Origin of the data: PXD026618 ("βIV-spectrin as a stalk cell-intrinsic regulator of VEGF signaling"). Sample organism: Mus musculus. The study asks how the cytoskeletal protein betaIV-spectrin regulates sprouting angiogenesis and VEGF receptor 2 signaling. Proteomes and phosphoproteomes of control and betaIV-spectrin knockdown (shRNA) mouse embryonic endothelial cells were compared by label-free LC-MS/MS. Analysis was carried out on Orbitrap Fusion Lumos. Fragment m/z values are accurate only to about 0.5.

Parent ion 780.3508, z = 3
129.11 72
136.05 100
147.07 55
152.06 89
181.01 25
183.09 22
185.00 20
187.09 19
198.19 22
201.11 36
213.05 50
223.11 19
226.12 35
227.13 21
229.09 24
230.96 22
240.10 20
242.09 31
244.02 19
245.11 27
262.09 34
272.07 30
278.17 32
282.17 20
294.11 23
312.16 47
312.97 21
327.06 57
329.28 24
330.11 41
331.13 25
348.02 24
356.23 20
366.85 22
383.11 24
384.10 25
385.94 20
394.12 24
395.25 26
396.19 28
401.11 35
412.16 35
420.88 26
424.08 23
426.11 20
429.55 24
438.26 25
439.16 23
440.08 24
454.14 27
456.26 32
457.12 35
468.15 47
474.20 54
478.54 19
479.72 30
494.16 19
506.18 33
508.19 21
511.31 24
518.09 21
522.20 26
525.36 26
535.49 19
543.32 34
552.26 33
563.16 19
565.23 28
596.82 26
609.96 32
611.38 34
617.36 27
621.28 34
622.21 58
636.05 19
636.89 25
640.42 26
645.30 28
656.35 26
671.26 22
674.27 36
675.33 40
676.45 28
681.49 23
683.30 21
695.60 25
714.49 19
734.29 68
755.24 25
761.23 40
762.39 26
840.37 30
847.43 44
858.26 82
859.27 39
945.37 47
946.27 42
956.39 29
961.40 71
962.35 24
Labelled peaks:
147.07,y(1)
262.09,y(2)
474.20,y(4)
230.96,b(2)
330.11,b(3)
840.37,b(9)
129.11,y(1)-18
245.11,y(2)-17
674.27,y(6)-98
761.23,y(7)-98
858.26,y(8)-98
945.37,y(9)-98
Peptide call: ETVVSGPLGVEDISPSMS[+79.9663]PDDK
Estimated confidence: very strong
Modifications: phosphorylation on S18
Molecular formula: C95H156N23O41PS
Monoisotopic mass: 2338.0287 Da
Mass error: +0.8 ppm
Bond coverage: 6 of 21
Protein match: TP53-binding protein 1 (Tp53bp1, P70399)